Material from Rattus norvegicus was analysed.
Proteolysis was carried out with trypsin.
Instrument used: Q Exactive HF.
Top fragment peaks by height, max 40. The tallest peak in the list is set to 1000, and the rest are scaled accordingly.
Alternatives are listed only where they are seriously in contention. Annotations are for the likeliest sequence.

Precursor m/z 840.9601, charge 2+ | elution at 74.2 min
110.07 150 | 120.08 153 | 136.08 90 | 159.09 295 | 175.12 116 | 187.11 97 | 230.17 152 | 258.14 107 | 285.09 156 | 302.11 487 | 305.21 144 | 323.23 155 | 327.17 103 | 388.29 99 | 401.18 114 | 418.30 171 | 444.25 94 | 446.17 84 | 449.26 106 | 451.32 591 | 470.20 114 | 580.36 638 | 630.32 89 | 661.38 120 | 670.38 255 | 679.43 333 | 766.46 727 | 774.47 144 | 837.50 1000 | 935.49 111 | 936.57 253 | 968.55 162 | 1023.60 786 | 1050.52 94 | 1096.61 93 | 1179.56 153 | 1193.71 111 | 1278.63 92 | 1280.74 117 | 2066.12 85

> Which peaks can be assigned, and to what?
159.09 immonium W | 187.11 internal VS | 258.14 internal SGI | 302.11 b2 | 305.21 intact tag | 401.18 b3 | 451.32 y1 | 470.20 b4-H2O | 580.36 y2 | 679.43 y3 | 766.46 y4 | 837.50 y5 | 936.57 y6 | 1023.60 y7 | 1193.71 y9 | 1280.74 y10

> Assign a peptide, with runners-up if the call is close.
WDVSGISVASVEK(tmtpro) (firm)

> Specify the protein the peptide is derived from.
LIM domain 7 (Lmo7, A0ABK0LP56), residues 1088 to 1100; it is shared, with other genes numbering 2.

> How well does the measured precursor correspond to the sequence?
The calculated value is m/z 840.9600, and the resulting error is +0.1 ppm.